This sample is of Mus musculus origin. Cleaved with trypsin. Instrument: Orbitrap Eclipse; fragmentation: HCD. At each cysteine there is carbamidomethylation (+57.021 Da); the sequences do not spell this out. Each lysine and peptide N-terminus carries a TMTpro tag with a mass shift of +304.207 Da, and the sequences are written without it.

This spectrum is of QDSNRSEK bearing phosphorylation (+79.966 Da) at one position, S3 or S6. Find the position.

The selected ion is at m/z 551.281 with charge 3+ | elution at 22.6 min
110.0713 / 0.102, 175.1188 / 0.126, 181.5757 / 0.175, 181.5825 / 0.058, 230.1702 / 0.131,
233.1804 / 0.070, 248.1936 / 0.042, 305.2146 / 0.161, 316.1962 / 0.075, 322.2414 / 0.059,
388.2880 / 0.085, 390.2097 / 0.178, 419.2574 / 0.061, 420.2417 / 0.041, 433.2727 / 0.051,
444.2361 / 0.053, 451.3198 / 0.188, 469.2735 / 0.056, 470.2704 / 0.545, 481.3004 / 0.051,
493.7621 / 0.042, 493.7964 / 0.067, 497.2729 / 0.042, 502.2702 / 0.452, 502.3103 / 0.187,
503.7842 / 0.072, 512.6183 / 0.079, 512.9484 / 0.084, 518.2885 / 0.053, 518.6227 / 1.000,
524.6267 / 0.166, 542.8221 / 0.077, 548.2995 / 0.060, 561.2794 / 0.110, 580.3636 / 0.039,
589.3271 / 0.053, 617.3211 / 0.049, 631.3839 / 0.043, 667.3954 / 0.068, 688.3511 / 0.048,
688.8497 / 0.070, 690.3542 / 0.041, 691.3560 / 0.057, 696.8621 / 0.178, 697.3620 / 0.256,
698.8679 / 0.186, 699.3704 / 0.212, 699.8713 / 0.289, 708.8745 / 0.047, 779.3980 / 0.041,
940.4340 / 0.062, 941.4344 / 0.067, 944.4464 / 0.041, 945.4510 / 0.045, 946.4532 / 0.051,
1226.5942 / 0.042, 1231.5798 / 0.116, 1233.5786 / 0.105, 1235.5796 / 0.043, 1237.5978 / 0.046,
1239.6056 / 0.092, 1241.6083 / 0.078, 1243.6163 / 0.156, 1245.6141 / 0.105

Judged by y5++ at 469.2735 and y3 at 667.3954, the fit is to S3 and not to S6. S3 is the site: QDS(ph)NRSEK.

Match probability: 99%
Marked peaks: 305.2146 tag ion; 433.2727 b1; 444.2361 b5-H3PO4++; 451.3198 y1; 469.2735 y5++; 503.7842 y6-H3PO4++; 518.6227 prec-H3PO4+++; 548.2995 b2; 580.3636 y2; 617.3211 b3-H3PO4; 667.3954 y3